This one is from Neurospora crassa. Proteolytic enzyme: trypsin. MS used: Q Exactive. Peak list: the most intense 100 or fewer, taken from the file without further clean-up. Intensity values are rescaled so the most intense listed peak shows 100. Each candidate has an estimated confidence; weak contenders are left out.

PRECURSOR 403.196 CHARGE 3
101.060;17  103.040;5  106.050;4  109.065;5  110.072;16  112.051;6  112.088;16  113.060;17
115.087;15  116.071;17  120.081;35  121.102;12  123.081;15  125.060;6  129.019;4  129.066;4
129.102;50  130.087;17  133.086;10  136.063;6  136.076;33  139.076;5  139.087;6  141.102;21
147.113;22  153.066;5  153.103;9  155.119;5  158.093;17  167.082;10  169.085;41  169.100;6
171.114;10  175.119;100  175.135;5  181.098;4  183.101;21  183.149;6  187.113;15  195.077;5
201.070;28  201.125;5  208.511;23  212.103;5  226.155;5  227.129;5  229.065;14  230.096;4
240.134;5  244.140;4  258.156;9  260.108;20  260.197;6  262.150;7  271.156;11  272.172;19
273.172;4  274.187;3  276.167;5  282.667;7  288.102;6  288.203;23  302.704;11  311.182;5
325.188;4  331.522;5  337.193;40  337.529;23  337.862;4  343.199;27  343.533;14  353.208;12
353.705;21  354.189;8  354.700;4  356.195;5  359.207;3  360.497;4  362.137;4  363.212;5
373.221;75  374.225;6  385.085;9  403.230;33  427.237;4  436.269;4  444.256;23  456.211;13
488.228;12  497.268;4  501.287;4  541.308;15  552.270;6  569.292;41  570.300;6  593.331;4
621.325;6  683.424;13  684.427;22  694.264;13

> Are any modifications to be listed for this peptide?
Yes, this peptide has phosphorylation on S4.

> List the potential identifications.
KEES(ph)LPAPTR
Match confidence: almost certain, 99%
Alternative assignments: none

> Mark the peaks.
ion	m/z
imm(R-17)	112.088
y1-17	158.093
y1	175.119
y3^2+	187.113
b2-18	240.134
y2-18	258.156
y5-18^2+	262.150
y5^2+	271.156
y2	276.167
y3-17	356.195
y9^3+	360.497
y3	373.221
y3 M+1	374.225
y4	444.256
b4-98	456.211
y5	541.308
b5-98	569.292
b5-98 M+1	570.300